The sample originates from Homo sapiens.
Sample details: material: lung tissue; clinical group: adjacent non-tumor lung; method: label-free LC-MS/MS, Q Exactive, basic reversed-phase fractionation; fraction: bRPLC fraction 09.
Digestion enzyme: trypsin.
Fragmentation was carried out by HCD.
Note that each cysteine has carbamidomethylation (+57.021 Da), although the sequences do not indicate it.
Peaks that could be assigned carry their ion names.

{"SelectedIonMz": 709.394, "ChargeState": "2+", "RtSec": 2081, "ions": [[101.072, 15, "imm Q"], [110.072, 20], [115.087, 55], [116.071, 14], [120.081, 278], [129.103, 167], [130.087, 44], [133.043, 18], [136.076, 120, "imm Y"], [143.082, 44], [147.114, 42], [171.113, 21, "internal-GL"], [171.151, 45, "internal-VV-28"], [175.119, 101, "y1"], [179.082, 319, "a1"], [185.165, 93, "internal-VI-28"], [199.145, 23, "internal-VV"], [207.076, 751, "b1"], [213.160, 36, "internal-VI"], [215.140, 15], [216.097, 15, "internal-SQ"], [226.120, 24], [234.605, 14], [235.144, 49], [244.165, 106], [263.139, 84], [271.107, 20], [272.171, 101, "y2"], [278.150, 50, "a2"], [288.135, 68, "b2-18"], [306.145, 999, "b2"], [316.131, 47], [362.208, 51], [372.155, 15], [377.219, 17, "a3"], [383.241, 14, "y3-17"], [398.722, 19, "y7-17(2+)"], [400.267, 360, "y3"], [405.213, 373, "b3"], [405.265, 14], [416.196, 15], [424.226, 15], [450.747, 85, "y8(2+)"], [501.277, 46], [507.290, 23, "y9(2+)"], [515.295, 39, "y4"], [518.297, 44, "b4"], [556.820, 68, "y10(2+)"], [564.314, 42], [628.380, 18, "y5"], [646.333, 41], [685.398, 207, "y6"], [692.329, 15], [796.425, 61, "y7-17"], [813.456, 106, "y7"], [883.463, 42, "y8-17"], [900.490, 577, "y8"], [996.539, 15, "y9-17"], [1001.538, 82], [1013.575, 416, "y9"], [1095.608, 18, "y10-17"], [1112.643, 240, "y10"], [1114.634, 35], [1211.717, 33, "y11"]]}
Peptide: [Carbamyl]-YVVISQGLDKPR
Confidence: 99%
Mods: carbamylation on the N-terminus; Monoisotopic mass: 1416.7725 Da; Matched intensity: 80%; From protein: Prolow-density lipoprotein receptor-related protein 1 (LRP1, Q07954); Observed mass: 1416.773 Da; Order not shown by the fragments: none